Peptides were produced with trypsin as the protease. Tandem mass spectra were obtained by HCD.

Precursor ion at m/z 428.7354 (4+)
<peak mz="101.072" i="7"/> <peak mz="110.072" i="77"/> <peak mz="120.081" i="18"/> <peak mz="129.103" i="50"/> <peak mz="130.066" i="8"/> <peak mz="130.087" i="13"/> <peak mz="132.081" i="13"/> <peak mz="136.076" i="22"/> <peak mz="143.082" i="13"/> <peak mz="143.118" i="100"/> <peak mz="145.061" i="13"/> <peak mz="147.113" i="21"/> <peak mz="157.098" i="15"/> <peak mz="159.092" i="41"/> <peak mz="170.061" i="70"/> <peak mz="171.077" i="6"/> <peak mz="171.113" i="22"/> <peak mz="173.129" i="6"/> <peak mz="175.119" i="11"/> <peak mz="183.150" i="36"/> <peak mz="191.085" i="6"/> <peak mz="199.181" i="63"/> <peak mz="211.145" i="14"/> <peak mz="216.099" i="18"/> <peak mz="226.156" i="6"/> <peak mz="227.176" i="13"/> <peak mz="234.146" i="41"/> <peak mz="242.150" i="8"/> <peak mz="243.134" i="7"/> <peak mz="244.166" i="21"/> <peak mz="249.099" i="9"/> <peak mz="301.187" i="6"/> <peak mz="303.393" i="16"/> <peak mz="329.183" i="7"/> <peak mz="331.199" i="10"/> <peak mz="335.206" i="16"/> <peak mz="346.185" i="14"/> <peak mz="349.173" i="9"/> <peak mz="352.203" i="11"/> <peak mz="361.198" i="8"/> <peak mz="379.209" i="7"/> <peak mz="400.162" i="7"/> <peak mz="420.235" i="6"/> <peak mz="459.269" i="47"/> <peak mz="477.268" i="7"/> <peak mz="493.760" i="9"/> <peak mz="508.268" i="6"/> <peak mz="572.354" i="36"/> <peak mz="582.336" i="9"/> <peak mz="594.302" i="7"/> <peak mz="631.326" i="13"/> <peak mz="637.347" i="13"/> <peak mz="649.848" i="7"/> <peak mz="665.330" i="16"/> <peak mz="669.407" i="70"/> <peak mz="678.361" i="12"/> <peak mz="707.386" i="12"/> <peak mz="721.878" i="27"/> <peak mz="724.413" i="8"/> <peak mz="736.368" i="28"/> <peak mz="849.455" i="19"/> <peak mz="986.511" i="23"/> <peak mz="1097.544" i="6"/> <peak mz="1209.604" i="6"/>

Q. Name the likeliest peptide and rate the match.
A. VGISGAIQHLAGMKDSK 99%

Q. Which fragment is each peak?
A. 147.11 = y1 +K; 234.15 = y2 +S; 349.17 = y3 +D; 477.27 = y4 +K; 665.33 = y6 +GM; 736.37 = y7 +A; 849.46 = y8 +L; 986.51 = y9 +H; 493.76 = y9^2+; 649.85 = y12^2+ +AIQ; 678.36 = y13^2+ +G; 721.88 = y14^2+ +S; 157.10 = b2 +VG; 130.09 = y1-NH3; 1097.54 = y10-NH3; 129.10 = a2; 216.10 = int(SGA); 242.15 = int(GAI); 329.18 = int(ISGA); 379.21 = int(IQH); 101.07 = immonium Q; 110.07 = immonium H

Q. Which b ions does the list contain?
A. b2.

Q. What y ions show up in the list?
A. y1, y2, y3, y4, y6, y7, y8, y9, y12, y13 and y14.

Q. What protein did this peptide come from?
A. LD07532p (wal, Q7KLW5), residues 288 to 304.